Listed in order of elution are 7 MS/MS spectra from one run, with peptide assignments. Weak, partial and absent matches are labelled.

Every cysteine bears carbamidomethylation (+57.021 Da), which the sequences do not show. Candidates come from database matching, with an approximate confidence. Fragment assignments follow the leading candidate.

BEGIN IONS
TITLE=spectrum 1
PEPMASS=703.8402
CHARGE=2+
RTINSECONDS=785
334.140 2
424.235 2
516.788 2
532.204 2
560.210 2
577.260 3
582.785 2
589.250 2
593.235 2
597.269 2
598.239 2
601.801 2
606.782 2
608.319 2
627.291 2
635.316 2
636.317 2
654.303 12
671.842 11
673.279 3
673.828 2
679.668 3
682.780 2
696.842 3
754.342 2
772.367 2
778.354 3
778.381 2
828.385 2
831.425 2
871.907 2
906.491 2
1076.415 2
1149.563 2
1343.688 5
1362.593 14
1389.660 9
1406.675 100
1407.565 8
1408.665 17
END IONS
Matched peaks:
m/z 635.316: y5
m/z 654.303: y12^2
m/z 772.367: b8
m/z 597.269: y11-NH3^2
m/z 754.342: b8-H2O
m/z 671.842: precursor-CH4SO^2
m/z 1406.675: precursor
What it could be:
1. VPSGCTGIVM[Oxidation]DVR: tentative
Neutral mass: 1405.666 Da

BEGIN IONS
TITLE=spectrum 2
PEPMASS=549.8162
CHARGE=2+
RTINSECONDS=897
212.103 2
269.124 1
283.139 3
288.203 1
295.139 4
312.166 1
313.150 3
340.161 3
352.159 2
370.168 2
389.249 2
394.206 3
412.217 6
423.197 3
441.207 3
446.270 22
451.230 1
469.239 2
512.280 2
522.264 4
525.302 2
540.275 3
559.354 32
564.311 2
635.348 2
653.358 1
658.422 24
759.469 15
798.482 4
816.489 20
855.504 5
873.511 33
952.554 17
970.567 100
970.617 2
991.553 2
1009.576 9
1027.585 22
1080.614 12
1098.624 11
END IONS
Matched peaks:
m/z 288.203: y2
m/z 389.249: y3
m/z 446.270: y4
m/z 559.354: y5
m/z 658.422: y6
m/z 759.469: y7
m/z 816.489: y8
m/z 873.511: y9
m/z 970.567: y10
m/z 1027.585: y11
m/z 283.139: b4
m/z 340.161: b5
m/z 441.207: b6
m/z 540.275: b7
m/z 653.358: b8
m/z 798.482: y8-H2O
m/z 855.504: y9-H2O
m/z 952.554: y10-H2O
m/z 1009.576: y11-H2O
m/z 423.197: b6-H2O
m/z 522.264: b7-H2O
m/z 635.348: b8-H2O
m/z 312.166: a5
m/z 512.280: a7
m/z 1098.624: precursor
m/z 212.103: int(GPG)
m/z 269.124: int(GPGG)
m/z 313.150: int(PGGT)
m/z 412.217: int(PGGTV)
m/z 525.302: int(PGGTVI)
What it could be:
1. AGPGGTVIGTLR: confident
Elemental formula: C47H83N15O15; Theoretical neutral mass: 1097.6193 Da; Protein's organism: Akkermansia muciniphila; Neutral mass: 1097.618 Da

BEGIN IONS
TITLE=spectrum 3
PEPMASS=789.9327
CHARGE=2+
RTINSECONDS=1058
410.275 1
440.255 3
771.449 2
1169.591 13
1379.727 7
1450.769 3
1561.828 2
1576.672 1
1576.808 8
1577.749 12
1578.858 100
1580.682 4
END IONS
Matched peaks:
m/z 771.449: y7
m/z 1169.591: y11
m/z 1379.727: y13
m/z 1450.769: y14
m/z 410.275: b4
m/z 1578.858: precursor
What it could be:
1. KAPLPADDLFAPAPR: fairly confident
Elemental formula: C73H115N19O20; Theoretical neutral mass: 1577.8566 Da; Protein's organism: Akkermansia muciniphila; Neutral mass: 1577.851 Da

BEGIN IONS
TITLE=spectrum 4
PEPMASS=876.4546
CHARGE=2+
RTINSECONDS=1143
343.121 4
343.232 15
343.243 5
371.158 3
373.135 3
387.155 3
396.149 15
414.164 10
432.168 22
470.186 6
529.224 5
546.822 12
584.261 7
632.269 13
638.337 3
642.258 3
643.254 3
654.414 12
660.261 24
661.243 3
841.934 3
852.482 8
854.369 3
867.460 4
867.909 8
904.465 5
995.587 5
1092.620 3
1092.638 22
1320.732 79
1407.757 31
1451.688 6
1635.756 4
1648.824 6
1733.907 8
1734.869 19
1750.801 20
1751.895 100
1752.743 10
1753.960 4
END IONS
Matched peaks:
m/z 343.232: y3
m/z 654.414: y6
m/z 995.587: y10
m/z 1092.638: y11
m/z 546.822: y11^2
m/z 1320.732: y13
m/z 1407.757: y14
m/z 432.168: b5
m/z 529.224: b6
m/z 660.261: b7
m/z 414.164: b5-H2O
m/z 642.258: b7-H2O
m/z 632.269: a7
m/z 1751.895: precursor
m/z 371.158: int(DASP)
What it could be:
1. ASDASPMPGGNLPTLPVK: fairly confident
Elemental formula: C76H126N20O25S; Theoretical neutral mass: 1750.8924 Da; Neutral mass: 1750.895 Da

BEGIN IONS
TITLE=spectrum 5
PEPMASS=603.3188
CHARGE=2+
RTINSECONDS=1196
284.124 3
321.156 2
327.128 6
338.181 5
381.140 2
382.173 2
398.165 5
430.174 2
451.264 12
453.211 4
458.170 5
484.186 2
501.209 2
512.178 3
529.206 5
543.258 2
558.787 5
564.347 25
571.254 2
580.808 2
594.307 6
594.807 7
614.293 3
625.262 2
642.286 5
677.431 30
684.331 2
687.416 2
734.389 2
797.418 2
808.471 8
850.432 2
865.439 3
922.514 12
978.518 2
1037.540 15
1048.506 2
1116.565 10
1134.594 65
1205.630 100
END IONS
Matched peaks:
m/z 338.181: y2
m/z 451.264: y3
m/z 564.347: y4
m/z 677.431: y5
m/z 808.471: y6
m/z 922.514: y7
m/z 1037.540: y8
m/z 1134.594: y9
m/z 284.124: b3
m/z 398.165: b4
m/z 529.206: b5
m/z 642.286: b6
m/z 321.156: y2-NH3
m/z 381.140: b4-NH3
m/z 512.178: b5-NH3
m/z 625.262: b6-NH3
m/z 501.209: a5
m/z 614.293: a6
m/z 594.307: precursor-H2O^2
m/z 594.807: precursor-NH3^2
m/z 1205.630: precursor
m/z 327.128: int(PDN)
m/z 458.170: int(PDNM)
m/z 571.254: int(PDNML)
m/z 684.331: int(PDNMLL)
What it could be:
1. APDNMLLLYR: confident
Elemental formula: C54H88N14O15S; Theoretical neutral mass: 1204.6274 Da; Protein's organism: Akkermansia muciniphila; Neutral mass: 1204.623 Da

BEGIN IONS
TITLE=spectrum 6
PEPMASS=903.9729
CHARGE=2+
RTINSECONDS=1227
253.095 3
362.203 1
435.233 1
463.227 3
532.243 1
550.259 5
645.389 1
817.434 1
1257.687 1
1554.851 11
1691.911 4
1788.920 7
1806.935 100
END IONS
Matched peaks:
m/z 362.203: y3
m/z 645.389: y6
m/z 817.434: y8
m/z 1257.687: y12
m/z 1554.851: y15
m/z 1691.911: y16
m/z 253.095: b2
m/z 463.227: b4
m/z 550.259: b5
m/z 532.243: b5-H2O
m/z 435.233: a4
m/z 1806.935: precursor
What it could be:
1. DHPISPVMLGDAVLSQK: fairly confident
Elemental formula: C79H131N21O25S; Theoretical neutral mass: 1805.9346 Da; Protein's organism: Akkermansia muciniphila; Neutral mass: 1805.931 Da

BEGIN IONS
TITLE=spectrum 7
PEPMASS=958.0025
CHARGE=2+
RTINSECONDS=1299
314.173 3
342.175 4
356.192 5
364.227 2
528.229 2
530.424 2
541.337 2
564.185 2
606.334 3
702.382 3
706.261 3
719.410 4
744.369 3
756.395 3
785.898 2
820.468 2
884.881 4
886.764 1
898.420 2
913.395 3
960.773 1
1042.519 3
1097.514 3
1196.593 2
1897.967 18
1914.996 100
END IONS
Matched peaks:
m/z 1196.593: y10
m/z 356.192: b3
m/z 606.334: b5
m/z 820.468: b7
m/z 1914.996: precursor
What it could be:
1. QNILHLTDYPGFEVIR: fairly confident
Elemental formula: C88H135N23O25; Theoretical neutral mass: 1913.9999 Da; Protein's organism: Akkermansia muciniphila; Neutral mass: 1913.990 Da

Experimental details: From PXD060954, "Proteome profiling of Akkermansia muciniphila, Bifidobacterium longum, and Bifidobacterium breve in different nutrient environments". Sample from Akkermansia muciniphila ATCC BAA-835. Sample conditions: strain: ATCC BAA-835; treatment: monoculture; medium: BHI base medium; material: cell pellet; time: 24 h. Proteins were digested with trypsin. These spectra were measured on timsTOF Pro.